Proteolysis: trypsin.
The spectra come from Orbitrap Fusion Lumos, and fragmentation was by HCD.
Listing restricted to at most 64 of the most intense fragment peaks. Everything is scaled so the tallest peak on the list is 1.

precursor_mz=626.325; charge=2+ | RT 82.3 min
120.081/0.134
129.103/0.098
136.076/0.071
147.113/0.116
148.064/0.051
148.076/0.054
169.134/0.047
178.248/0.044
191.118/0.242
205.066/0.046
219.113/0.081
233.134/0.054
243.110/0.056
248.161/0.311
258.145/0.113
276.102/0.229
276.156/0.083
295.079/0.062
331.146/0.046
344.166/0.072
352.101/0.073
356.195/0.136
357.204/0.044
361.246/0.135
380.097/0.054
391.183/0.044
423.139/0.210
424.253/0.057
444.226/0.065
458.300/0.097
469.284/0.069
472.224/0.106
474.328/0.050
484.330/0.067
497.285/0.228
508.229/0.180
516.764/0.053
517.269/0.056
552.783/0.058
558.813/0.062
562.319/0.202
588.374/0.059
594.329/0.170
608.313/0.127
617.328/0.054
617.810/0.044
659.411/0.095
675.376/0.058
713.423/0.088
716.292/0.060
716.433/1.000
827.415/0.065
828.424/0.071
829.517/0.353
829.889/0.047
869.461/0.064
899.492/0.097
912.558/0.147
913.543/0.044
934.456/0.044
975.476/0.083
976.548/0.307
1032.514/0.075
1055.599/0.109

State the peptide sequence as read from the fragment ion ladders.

The precursor at m/z 626.325, charge 2+, has a neutral mass of 1250.635 Da.

The y ions, taken from the C-terminus, build up from water plus a proton (19.018):
y1 147.113: +128.095 = K
y2 248.161: +101.048 = T
y3 361.246: +113.085 = L/I
y4 474.328: +113.082 = L/I
y5 588.374: +114.046 = N
y6 659.411: +71.037 = A
y7 716.433: +57.022 = G
y8 829.517: +113.084 = L/I
y9 976.548: +147.031 = M(+15.99)
From the final y ion to the whole peptide (MH+): 275.09 = a gap, perhaps M(+15.99) + Q

b ladder (N-terminus first), start = proton (1.007):
b? 276.102: +275.095 = a gap, perhaps M(+15.99) + Q
b? 423.139: +147.037 = M(+15.99)

Together the steps give (275.095 Da)M[+15.9949]LGANLLTK, with each open stretch written as its mass. Read L as L or I.

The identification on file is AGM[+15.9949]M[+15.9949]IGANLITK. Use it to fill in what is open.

275.095 Da is AGM[+15.9949], whose residues add up to 275.094.
Whole peptide: calculated 1250.636 Da, measured 1250.635.

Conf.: 0.99
What each peak is: y1-H2O at 129.103, y1 at 147.113, internal GM[+15.9949] at 205.066, internal GAN at 243.110, y2 at 248.161, b3 at 276.102, internal M[+15.9949]M[+15.9949] at 295.079, internal GM[+15.9949]M[+15.9949] at 352.101, internal IGAN at 356.195, y3 at 361.246, b4 at 423.139, b5-CH4SO at 472.224, y4 at 474.328, y5 at 588.374, precursor-CH4SO++ at 594.329, precursor-H2O++ at 617.328, precursor-NH3++ at 617.810, y6 at 659.411, y7 at 716.433, b9-CH4SO at 827.415, y8 at 829.517, y9-CH4SO at 912.558, y9 at 976.548